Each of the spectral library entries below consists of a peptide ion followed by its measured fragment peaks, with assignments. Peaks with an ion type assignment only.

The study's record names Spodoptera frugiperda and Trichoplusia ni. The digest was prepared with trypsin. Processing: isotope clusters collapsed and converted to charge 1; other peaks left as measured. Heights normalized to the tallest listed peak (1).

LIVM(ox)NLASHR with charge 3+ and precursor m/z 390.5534
[158.093,0.036] (y1-NH3)
[175.120,0.324] (y1)
[199.181,0.562] (a2)
[227.176,0.151] (b2)
[361.156,0.134] (internal VM(ox)N)
[399.210,0.533] (y3)
[422.709,0.049] (y7++)
[470.246,0.838] (y4)
[583.332,0.293] (y5)
[680.353,0.083] (y6-NH3)
[697.374,1.000] (y6)
[780.412,0.355] (y7-CH4SO)
[844.406,0.076] (y7)
Posterior probability: 0.99

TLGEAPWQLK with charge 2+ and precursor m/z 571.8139
[129.103,0.026] (y1-H2O)
[143.118,0.024] (internal LG-CO)
[147.113,0.026] (y1)
[171.113,0.013] (internal LG)
[187.072,0.026] (internal GE)
[187.144,0.900] (a2)
[201.087,0.011] (internal EA)
[215.139,0.182] (b2)
[256.145,0.016] (internal PW-CO)
[258.109,0.042] (internal GEA)
[260.196,0.024] (y2)
[272.160,0.045] (b3)
[284.140,0.036] (internal PW)
[300.156,0.014] (internal LGE)
[370.243,0.024] (y3-H2O)
[373.209,0.014] (a4)
[388.256,0.050] (y3)
[401.205,0.016] (b4)
[412.198,0.137] (internal PWQ)
[454.231,0.014] (b5-H2O)
[525.282,0.053] (internal PWQL)
[574.334,0.033] (y4)
[654.363,0.014] (y5-NH3)
[671.388,0.389] (y5)
[742.425,0.228] (y6)
[871.471,0.065] (y7)
[910.473,0.013] (y8-H2O)
[911.468,0.020] (y8-NH3)
[928.489,1.000] (y8)
[1041.566,0.019] (y9)
Posterior probability: 0.99

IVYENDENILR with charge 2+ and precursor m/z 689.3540
[136.076,0.170] (Y immonium)
[175.119,0.064] (y1)
[185.165,0.384] (a2)
[213.160,0.144] (b2)
[265.119,0.086] (internal YE-CO)
[288.203,0.046] (y2)
[293.114,0.060] (internal YE)
[376.227,0.017] (b3)
[515.331,0.047] (y4)
[644.376,0.113] (y5)
[759.403,0.091] (y6)
[856.416,0.050] (y7-NH3)
[873.443,0.411] (y7)
[984.478,0.032] (y8-H2O)
[985.468,0.038] (y8-NH3)
[1002.481,0.351] (y8)
[1148.527,0.029] (y9-NH3)
[1165.550,1.000] (y9)
[1264.616,0.102] (y10)
Posterior probability: 0.99

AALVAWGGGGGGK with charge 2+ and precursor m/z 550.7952
[129.102,0.085] (y1-H2O)
[143.081,0.041] (b2)
[147.113,0.076] (y1)
[204.135,0.046] (y2)
[256.166,0.461] (b3)
[261.156,0.044] (y3)
[318.181,0.050] (y4)
[355.235,0.165] (b4)
[432.219,0.181] (y6)
[489.243,0.424] (y7)
[675.321,0.564] (y8)
[746.357,1.000] (y9)
[845.430,0.368] (y10)
Posterior probability: 0.99

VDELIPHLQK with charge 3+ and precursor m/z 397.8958
[129.102,0.059] (y1-H2O)
[130.086,0.050] (y1-NH3)
[147.113,0.118] (y1)
[187.107,0.122] (a2)
[215.103,0.043] (b2)
[311.688,0.060] (y5++)
[348.202,0.112] (internal IPH)
[358.162,0.196] (internal DEL)
[388.256,0.192] (y3)
[476.262,0.054] (internal PHLQ)
[525.315,0.163] (y4)
[622.368,1.000] (y5)
[735.452,0.142] (y6)
Posterior probability: 0.99

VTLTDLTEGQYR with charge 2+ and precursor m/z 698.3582
[173.129,0.128] (a2)
[175.120,0.077] (y1)
[183.113,0.114] (b2-H2O)
[187.145,0.130] (internal TL-CO)
[197.128,0.030] (internal TL-H2O)
[201.124,0.168] (b2)
[215.139,0.105] (internal TL)
[296.197,0.150] (b3-H2O)
[298.177,0.014] (internal TLT-H2O)
[312.157,0.044] (internal LTD-H2O)
[316.186,0.027] (internal TLT)
[330.166,0.082] (internal LTD)
[338.183,0.039] (y2)
[397.244,0.027] (b4-H2O)
[415.255,0.043] (b4)
[431.215,0.037] (internal TLTD)
[512.273,0.038] (b5-H2O)
[523.261,0.235] (y4)
[530.286,0.028] (b5)
[634.292,0.017] (y5-H2O)
[652.306,0.243] (y5)
[736.330,0.027] (y6-NH3)
[753.353,0.626] (y6)
[866.437,0.479] (y7)
[981.463,0.645] (y8)
[1082.513,1.000] (y9)
[1177.582,0.038] (y10-H2O)
[1195.595,0.516] (y10)
[1296.645,0.135] (y11)
Posterior probability: 0.99